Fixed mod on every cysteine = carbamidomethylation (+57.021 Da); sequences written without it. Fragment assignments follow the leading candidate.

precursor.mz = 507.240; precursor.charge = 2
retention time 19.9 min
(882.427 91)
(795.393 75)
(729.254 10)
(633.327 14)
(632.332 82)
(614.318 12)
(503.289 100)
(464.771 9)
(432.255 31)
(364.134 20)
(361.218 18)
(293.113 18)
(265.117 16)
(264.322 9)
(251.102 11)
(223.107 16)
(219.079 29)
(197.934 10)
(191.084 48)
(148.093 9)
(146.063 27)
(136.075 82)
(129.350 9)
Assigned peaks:
361.218,y3
432.255,y4
503.289,y5
632.332,y6
795.393,y7
882.427,y8
219.079,b2
614.318,y6-H2O
364.134,b3-H2O
191.084,a2
223.107,SY-CO internal
251.102,SY internal
265.117,YE-CO internal
293.113,YE internal
136.075,Y immonium
Sequences that fit:
  MSYEAAVSR - 99%
Modified residues: none
Elemental formula: C42H68N12O15S
Calculated mass: 1012.4648 Da
Intensity explained: 87%
Cleavages seen: 6 of 8
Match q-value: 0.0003
Order not shown by the fragments: V7-R9

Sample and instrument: Proteins were cut into peptides with trypsin. Instrument: Orbitrap Exploris 480, HCD.